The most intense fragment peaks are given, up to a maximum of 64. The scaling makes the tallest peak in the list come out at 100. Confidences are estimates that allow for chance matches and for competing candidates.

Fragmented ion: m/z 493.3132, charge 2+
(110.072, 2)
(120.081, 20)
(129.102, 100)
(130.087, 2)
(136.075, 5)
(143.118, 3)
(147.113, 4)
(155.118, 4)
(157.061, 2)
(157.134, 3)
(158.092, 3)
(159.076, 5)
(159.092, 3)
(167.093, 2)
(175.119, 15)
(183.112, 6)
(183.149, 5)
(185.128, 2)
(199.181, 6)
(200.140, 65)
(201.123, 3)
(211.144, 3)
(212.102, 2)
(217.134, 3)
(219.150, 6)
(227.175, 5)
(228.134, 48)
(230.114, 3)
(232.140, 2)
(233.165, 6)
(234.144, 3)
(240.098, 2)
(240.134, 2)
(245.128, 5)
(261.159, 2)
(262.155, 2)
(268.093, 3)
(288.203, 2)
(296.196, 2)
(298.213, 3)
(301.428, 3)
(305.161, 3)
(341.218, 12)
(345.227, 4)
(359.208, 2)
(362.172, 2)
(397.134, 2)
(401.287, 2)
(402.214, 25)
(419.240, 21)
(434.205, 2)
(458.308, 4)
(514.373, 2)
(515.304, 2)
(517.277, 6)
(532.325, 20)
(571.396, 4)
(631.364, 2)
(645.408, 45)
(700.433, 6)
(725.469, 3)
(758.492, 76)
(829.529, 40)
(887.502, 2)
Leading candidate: [Carbamidomethyl]-VAIIIPFR
P(correct): 85%
Lower-ranked matches: -
Calculated mass: 984.6120 Da | Explained intensity: 81% | Bond coverage: 6 of 7 | Residues whose order the peaks leave open: P6-F7
Peak identities: imm(F) (120.081), a1 (129.102), internal-AI-CO (157.134), y1-NH3 (158.092), y1 (175.119), internal-IP-CO (183.149), internal-AI (185.128), internal-II-CO (199.181), a2 (200.140), internal-IP (211.144), internal-PF-CO (217.134), internal-II (227.175), b2 (228.134), internal-PF (245.128), internal-AII (298.213), y2-NH3 (305.161), b3 (341.218), y3-NH3 (402.214), y3 (419.240), y4 (532.325), y5 (645.408), y6 (758.492), y7 (829.529)

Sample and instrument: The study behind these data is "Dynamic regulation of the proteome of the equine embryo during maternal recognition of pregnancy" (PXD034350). The origin of the sample is Equus caballus. Embryo samples concentrated on 10K Amicon filters, short SDS-PAGE, in-gel reduction, alkylation, LysC and trypsin digestion; nano-LC on a 50 cm C18 EasySpray column coupled to a Q Exactive HF-X, data-dependent acquisition, MaxQuant analysis. Sample conditions: material: embryo (conceptus). Enzyme: trypsin. Fragmentation type: HCD.